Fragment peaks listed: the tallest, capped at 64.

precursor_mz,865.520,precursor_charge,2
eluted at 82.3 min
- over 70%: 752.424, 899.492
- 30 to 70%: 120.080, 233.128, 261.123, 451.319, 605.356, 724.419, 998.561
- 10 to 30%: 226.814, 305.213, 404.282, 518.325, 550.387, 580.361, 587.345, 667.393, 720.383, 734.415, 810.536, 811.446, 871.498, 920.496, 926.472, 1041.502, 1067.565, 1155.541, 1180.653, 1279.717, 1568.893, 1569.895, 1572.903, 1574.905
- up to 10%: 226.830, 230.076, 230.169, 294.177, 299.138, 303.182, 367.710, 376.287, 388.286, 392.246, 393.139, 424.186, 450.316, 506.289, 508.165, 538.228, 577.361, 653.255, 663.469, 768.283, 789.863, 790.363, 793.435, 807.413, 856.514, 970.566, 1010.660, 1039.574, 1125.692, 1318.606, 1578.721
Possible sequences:
#1 (tmtpro)-SNVDSLFLVK(tmtpro) [99%]
Modifications: a TMTpro tag on the N-terminus and a TMTpro tag on K10
Explained intensity: 31%
Cleavages seen: 9 of 9
Protein match: HD-hydrolase domain containing protein (Bd3117, Q6MIN6)
Protein positions: 13-22
Protein's organism: Bdellovibrio bacteriovorus
Measured neutral mass: 1729.025 Da
Residues whose order the peaks leave open: none
Peaks accounted for: 451.319: y1 | 605.356: b3 | 120.080: imm F | 1067.565: b7 | 1180.653: b8 | 720.383: b4 | 587.345: b3-H2O | 920.496: b6 | 550.387: y2 | 305.213: whole tag | 1279.717: b9 | 810.536: y4 | 663.469: y3 | 807.413: b5 | 577.361: a3 | 1010.660: y6 | 506.289: b2 | 856.514: prec-H2O^2 | 392.246: b1 | 1039.574: a7

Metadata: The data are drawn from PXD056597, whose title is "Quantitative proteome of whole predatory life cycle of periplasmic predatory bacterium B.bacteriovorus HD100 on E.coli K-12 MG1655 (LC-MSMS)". Species: Bdellovibrio bacteriovorus HD100. Enzyme: trypsin. The mass spectrometer used for acquisition was Orbitrap Fusion Lumos.